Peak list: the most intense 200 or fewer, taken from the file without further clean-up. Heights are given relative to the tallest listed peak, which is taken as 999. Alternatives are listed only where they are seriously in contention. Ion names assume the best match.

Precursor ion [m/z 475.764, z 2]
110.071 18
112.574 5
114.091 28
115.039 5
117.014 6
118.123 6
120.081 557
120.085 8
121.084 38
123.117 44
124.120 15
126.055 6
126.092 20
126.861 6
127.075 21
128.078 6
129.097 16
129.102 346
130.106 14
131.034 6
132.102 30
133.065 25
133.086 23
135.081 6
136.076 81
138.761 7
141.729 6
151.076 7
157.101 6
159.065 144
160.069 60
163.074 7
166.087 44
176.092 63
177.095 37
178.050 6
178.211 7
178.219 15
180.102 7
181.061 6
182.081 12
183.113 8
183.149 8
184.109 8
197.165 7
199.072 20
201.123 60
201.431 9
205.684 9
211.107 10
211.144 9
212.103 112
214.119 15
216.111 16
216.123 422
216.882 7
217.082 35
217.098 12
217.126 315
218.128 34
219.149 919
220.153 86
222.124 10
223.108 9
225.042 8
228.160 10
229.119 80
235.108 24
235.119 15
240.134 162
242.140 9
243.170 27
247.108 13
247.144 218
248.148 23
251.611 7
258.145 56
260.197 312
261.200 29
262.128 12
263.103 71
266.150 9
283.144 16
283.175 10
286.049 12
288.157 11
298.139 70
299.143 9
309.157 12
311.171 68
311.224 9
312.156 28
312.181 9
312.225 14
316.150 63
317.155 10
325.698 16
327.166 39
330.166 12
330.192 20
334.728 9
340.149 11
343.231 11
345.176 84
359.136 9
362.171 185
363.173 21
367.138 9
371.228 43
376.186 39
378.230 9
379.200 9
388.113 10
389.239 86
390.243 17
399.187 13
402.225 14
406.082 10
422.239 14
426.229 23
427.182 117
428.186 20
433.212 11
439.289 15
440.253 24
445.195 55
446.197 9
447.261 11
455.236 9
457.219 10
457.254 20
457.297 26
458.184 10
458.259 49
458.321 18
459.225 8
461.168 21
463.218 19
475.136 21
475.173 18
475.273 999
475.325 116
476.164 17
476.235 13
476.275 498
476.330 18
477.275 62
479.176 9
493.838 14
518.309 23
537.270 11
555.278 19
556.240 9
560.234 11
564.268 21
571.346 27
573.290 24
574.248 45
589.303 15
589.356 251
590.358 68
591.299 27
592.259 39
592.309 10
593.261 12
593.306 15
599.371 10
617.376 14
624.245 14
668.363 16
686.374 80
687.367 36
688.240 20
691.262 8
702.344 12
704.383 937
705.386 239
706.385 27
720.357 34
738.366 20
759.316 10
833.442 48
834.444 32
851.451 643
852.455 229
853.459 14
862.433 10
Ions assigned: y1+ = 132.10 | y2+ = 260.20 | y3+ = 389.24 | y5+ = 589.36 | y6+ = 704.38 | y7+ = 851.45 | y7++ = 426.23 | b2+ = 247.14 | b3+ = 362.17 | y1-H2O+ = 114.09 | y2-NH3+ = 243.17 | y3-H2O+ = 371.23 | y4-H2O+ = 458.26 | y5-H2O+ = 571.35 | y6-H2O+ = 686.37 | y7-H2O+ = 833.44 | a2+ = 219.15 | internal LS-H2O = 183.11 | internal SE-H2O = 199.07 | internal LS = 201.12 | internal SE = 217.08 | internal DL = 229.12 | internal FD-CO = 235.11 | internal EK-H2O = 240.13 | internal EK = 258.15 | internal FD = 263.10 | internal DLS-H2O = 298.14 | internal LSE-H2O = 312.16 | internal DLS = 316.15 | internal SEK-H2O = 327.17 | internal LSE = 330.17 | internal SEK = 345.18 | internal FDL = 376.19 | internal DLSE = 445.20 | internal FDLS = 463.22 | F immonium = 120.08 | F immonium 13C = 121.08 | a2+ 13C = 220.15 | b2+ 13C = 248.15 | y2+ 13C = 261.20 | internal DLS-H2O 13C = 299.14 | internal DLS 13C = 317.16 | b3+ 13C = 363.17 | y3+ 13C = 390.24 | internal DLSE 13C = 446.20 | y5+ 13C = 590.36 | y6+ 13C = 705.39 | y6+ 13C2 = 706.39 | y7-H2O+ 13C = 834.44 | y7+ 13C = 852.46 | y7+ 13C2 = 853.46
Hits: {"VFDLSEKL": "firm"}
Modifications: none | Formula: C44H71N9O14 | Calculated monoisotopic mass: 949.5120 Da | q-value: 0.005 | Species: Homo sapiens | Neutral mass: 949.513 Da | Order taken from the database: L4-S5

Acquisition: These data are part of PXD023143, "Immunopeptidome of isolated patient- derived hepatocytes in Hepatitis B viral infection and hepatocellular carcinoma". Biological source: Homo sapiens. Conditions of this sample: extract: HLA-I bound peptides (immunoprecipitation). Protease: none. MS/MS on Orbitrap Fusion Lumos, fragmentation by HCD.